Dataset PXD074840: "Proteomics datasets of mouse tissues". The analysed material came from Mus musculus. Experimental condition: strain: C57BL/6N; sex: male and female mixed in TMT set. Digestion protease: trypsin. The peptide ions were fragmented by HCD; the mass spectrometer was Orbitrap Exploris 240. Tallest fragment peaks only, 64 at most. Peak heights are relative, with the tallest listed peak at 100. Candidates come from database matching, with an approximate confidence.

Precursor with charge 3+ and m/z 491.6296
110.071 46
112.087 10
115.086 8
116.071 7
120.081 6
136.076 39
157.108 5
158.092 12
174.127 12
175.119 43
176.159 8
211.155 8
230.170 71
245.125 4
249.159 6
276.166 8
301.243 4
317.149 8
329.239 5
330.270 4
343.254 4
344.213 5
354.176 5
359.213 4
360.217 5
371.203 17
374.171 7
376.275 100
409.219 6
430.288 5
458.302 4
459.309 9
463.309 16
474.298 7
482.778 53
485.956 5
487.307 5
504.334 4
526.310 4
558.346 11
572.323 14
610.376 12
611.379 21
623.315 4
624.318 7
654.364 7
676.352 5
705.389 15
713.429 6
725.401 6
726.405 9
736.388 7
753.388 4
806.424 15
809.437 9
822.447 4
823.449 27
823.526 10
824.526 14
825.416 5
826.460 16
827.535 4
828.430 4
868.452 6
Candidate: RQLQQVGTVSK(tmt) (low, 55%); alternatively anything else (low, 45%)
Fragment annotation:
imm R-17: 112.09
cleaved tag: 230.17
y8^3: 359.21
y1: 376.28
y2: 463.31
prec-17^3: 485.96
b4: 526.31
b5: 654.36